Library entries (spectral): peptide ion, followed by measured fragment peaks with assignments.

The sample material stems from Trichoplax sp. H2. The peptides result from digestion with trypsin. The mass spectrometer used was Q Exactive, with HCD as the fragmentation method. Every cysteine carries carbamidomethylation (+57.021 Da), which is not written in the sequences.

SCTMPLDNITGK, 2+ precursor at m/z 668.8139
95.275	4	?
96.756	20	?
101.071	7	?
102.055	7	?
104.054	6	imm M
105.066	44	?
110.071	7	?
120.081	21	?
129.066	5	?
129.102	31	y1-H2O
130.086	12	y1-NH3
136.076	53	?
147.113	23	y1
157.061	5	?
171.113	6	?
173.128	7	?
175.119	17	?
181.097	6	?
183.149	5	?
185.164	33	?
187.144	5	?
197.128	4	?
199.181	28	?
200.140	5	?
201.086	5	?
201.123	7	?
202.082	8	?
204.134	11	y2
213.033	15	?
213.159	8	?
215.085	4	?
215.139	5	?
219.112	4	?
220.075	11	a2
227.175	19	?
230.080	21	?
233.129	6	?
233.165	5	?
240.097	21	?
243.133	14	?
248.069	38	b2
258.108	34	?
272.171	7	?
305.181	6	y3
331.107	40	b3-H2O
342.202	4	?
343.016	4	?
349.117	45	b3
359.027	6	?
361.026	5	?
416.214	5	?
429.239	18	y8(2+)
536.281	7	y10-H2O(2+)
553.298	6	PLDNI internal
660.347	5	?
857.472	100	y8
941.421	5	?
962.426	5	?
988.498	6	?
1012.457	15	?
1022.483	4	?
1089.551	17	y10
1090.534	5	?
1110.440	4	?
Confidence: 99%